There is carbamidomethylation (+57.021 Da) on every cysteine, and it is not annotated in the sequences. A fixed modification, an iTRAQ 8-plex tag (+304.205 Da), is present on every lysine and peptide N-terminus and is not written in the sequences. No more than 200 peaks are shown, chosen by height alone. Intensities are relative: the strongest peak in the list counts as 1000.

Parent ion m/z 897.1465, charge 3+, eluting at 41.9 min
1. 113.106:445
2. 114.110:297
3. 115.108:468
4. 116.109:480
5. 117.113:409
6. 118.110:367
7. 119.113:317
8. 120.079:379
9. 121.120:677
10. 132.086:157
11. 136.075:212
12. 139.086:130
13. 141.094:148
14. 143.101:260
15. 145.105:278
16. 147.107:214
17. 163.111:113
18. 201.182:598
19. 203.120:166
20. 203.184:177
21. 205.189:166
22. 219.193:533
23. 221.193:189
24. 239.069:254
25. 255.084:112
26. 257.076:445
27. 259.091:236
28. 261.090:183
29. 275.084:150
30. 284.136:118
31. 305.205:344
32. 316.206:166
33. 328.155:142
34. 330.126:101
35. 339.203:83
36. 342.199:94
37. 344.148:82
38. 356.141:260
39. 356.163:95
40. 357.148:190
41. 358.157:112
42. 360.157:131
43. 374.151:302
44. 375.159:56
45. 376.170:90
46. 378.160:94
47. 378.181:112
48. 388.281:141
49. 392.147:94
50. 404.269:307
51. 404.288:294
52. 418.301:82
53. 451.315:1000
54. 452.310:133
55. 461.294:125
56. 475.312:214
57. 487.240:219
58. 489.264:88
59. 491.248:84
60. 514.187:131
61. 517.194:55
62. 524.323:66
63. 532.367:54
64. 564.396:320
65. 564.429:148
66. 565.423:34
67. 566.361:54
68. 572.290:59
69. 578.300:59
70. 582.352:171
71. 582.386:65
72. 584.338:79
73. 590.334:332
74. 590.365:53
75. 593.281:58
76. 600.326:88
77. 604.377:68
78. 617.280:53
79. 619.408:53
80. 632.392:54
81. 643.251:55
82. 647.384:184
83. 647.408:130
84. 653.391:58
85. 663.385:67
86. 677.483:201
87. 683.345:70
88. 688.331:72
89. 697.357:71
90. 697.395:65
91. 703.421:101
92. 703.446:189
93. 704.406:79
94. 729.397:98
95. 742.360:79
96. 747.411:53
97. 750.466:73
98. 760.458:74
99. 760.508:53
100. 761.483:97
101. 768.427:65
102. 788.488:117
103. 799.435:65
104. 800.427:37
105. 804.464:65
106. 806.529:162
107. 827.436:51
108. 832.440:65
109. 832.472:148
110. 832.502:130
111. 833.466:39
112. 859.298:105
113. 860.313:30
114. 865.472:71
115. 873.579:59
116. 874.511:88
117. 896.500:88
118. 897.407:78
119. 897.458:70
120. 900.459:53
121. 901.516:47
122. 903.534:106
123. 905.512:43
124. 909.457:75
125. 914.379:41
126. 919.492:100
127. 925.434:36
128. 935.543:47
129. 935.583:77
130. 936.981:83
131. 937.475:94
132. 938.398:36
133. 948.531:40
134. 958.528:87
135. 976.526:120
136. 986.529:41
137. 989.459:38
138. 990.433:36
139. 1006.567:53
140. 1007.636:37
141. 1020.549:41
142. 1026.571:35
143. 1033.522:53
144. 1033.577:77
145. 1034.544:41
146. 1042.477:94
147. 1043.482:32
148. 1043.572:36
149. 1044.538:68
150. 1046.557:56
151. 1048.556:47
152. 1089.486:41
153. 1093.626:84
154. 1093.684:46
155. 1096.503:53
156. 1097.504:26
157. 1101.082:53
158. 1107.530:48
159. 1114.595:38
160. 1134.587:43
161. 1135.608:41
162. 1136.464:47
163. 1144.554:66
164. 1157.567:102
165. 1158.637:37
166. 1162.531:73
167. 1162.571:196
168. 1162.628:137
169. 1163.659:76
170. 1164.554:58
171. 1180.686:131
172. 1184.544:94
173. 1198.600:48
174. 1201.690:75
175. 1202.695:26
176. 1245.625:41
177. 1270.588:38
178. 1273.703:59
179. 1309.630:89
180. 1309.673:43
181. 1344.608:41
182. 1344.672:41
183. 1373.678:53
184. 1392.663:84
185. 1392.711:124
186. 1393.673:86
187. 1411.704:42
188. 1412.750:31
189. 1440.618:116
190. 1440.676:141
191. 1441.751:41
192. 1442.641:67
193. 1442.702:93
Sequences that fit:
1. VAN[+0.9840]IESGGEFTVSSAEEIIK [0.99]
Formula: C104[13C]14H193N27[15N]2O41; Theoretical neutral mass: 2688.4319 Da; Precursor mass error: -5.3 ppm; Bond coverage: 17 of 19; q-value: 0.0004
Peak annotations:
- reporter, 113.106
- reporter, 114.110
- reporter, 115.108
- reporter, 116.109
- reporter, 117.113
- reporter, 118.110
- reporter, 119.113
- reporter, 121.120
- int AEE, 330.126
- int N[+0.9840]IE, 358.157
- b1, 404.288
- y1, 451.315
- b2, 475.312
- y2, 564.396
- b3, 590.334
- y3, 677.483
- b4, 703.421
- y4, 806.529
- b5, 832.472
- b6, 919.492
- y5, 935.583
- a7, 948.531
- b7-H2O, 958.528
- b7, 976.526
- b8, 1033.522
- y7, 1093.626
- y19-H2O++, 1134.587
- b9-H2O, 1144.554
- b9, 1162.571
- y8-NH3, 1163.659
- y8, 1180.686
- b10, 1309.630
- b11-H2O, 1392.711
- b11-NH3, 1393.673

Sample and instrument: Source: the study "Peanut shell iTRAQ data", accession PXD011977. Sample: Arachis hypogaea. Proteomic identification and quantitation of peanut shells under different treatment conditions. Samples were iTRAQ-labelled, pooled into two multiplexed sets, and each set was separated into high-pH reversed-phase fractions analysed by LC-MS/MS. Conditions of this sample: run type: fraction series; material: shell; extract: high-pH reversed-phase peptide fraction; itraq channels: mixed treatment conditions. The proteins had been digested by trypsin. Data were collected on TripleTOF 5600.